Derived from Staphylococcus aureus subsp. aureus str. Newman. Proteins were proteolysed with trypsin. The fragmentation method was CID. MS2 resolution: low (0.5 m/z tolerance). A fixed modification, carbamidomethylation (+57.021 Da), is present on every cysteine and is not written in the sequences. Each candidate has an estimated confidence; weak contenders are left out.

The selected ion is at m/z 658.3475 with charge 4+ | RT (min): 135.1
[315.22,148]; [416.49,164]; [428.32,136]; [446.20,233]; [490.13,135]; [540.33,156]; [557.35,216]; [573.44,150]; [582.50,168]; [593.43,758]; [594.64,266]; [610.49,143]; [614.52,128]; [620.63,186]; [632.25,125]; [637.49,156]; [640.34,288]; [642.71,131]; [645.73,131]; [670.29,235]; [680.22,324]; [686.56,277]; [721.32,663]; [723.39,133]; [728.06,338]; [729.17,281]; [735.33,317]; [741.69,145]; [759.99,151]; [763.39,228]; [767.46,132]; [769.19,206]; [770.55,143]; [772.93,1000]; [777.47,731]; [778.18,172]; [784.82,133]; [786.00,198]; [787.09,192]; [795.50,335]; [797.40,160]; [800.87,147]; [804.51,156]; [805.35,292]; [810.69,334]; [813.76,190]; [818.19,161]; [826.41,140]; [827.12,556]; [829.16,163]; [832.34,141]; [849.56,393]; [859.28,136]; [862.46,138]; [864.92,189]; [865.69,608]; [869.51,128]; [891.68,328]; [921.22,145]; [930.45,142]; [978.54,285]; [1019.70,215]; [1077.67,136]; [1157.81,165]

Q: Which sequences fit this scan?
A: {"SNILELNEQGIKDVVEQQFEVAK": "99%"}

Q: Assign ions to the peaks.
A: 315.22: b3 | 428.32: b4 | 446.20: y4 | 540.33: b5-NH3 | 557.35: b5 | 593.43: y5 | 670.29: b6 or b12²⁺ | 721.32: y6 | 728.06: b13²⁺ | 735.33: y19³⁺ | 772.93: y20³⁺ | 777.47: b14²⁺ | 795.50: y14²⁺ | 810.69: y21³⁺ | 827.12: b15²⁺ | 849.56: y7 | 891.68: b16²⁺ | 978.54: y8 | 1019.70: b18²⁺ | 1077.67: y9 | 1157.81: b20²⁺

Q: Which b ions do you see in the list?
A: b3, b4, b5, b13, b14, b15, b16, b18 and b20.

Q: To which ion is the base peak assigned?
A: At m/z 772.93: y20³⁺, corresponding to the last 20 residues (LELNEQGIKDVVEQQFEVAK), charge 3+.

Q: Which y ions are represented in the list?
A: y4, y5, y6, y7, y8, y9, y14, y19, y20 and y21.

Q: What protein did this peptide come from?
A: Fructose-bisphosphate aldolase class 1 (fda, A6QK93), residues 141 to 163.